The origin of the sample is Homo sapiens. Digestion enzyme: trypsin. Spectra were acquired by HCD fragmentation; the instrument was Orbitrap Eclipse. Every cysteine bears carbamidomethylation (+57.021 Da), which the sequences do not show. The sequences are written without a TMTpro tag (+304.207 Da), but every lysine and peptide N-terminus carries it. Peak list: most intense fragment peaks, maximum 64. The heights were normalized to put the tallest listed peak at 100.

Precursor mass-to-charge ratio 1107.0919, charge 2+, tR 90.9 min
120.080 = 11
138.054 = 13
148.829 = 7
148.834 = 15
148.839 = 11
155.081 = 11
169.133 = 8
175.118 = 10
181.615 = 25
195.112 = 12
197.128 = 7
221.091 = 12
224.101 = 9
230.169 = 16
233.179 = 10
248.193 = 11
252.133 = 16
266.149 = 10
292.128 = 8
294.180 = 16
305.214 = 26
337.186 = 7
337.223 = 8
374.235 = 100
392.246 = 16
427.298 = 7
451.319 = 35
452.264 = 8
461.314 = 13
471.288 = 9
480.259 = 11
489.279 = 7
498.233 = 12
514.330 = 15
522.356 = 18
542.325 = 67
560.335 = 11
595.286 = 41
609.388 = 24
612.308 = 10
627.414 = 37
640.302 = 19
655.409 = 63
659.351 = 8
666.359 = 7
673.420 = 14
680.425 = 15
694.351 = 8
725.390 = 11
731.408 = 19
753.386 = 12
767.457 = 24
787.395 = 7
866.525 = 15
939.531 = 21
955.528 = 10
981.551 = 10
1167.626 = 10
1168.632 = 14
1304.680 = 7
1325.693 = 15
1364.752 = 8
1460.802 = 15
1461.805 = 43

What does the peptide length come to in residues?
15 amino acid residues.

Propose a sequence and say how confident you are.
1. S(ph)PALPPVWDVSASAK (0.90)

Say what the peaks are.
[(294.180, "int PPV"), (305.214, "whole tag"), (451.319, "y1"), (471.288, "b2-98"), (480.259, "int PPVW"), (498.233, "int PVWD"), (522.356, "y2"), (542.325, "b3-98"), (595.286, "int PPVWD"), (609.388, "y3"), (612.308, "a3"), (640.302, "b3"), (655.409, "b4-98"), (680.425, "y4"), (694.351, "int PPVWDV"), (725.390, "a4"), (753.386, "b4"), (767.457, "y5"), (866.525, "y6"), (981.551, "y7"), (1167.626, "y8"), (1168.632, "y8 isotope"), (1460.802, "y11")]

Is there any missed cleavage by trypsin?
No missed cleavages.

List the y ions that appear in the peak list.
y1, y2, y3, y4, y5, y6, y7, y8 and y11.

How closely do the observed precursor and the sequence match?
The calculated m/z equals 1107.0968; accordingly, the error equals -4.4 ppm.